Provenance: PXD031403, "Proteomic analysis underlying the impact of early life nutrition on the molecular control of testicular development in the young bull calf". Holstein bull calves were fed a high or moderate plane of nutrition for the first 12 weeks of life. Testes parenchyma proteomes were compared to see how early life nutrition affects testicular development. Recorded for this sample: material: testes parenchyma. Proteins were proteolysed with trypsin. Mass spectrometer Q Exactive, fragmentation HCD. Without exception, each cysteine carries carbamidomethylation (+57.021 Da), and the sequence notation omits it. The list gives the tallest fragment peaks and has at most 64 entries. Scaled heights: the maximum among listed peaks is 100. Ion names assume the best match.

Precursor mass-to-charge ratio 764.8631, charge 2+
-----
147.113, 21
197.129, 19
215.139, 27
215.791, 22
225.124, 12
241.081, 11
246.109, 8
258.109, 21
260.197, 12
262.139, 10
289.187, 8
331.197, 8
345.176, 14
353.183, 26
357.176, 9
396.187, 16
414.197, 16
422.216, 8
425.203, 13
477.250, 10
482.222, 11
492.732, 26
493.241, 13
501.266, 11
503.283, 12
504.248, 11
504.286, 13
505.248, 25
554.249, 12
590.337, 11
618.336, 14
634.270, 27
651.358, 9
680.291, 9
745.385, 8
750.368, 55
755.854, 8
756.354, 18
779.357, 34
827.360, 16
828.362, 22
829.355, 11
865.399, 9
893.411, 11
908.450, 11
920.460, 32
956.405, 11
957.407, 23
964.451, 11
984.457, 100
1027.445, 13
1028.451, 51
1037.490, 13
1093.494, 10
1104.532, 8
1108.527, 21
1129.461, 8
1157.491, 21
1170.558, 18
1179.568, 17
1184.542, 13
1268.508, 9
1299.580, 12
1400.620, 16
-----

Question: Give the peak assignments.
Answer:
y1 +K: 147.113
y2 +D: 262.139
y3 +Y: 425.203
y4 +E: 554.249
y6 +PV: 750.368
y7 +D: 865.399
y8 +Y: 1028.451
y10 +GV: 1184.542
y11 +D: 1299.580
y12 +T: 1400.620
b3 +KTD: 345.176
b5 +GV: 501.266
b7 +YD: 779.357
b10 +PVE: 1104.532
prec-H2O(2+): 755.854
prec-NH3(2+): 756.354

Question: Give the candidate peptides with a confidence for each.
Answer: {"KTDGVYDPVEYDK": "99%"}
Likely interfering peptide: EIQEAEFM[Oxidation]DEAAK, charge 2, m/z 763.84; its peaks: y3 289.187, y6 680.291, y7 827.360, y8 956.405, y9 1027.445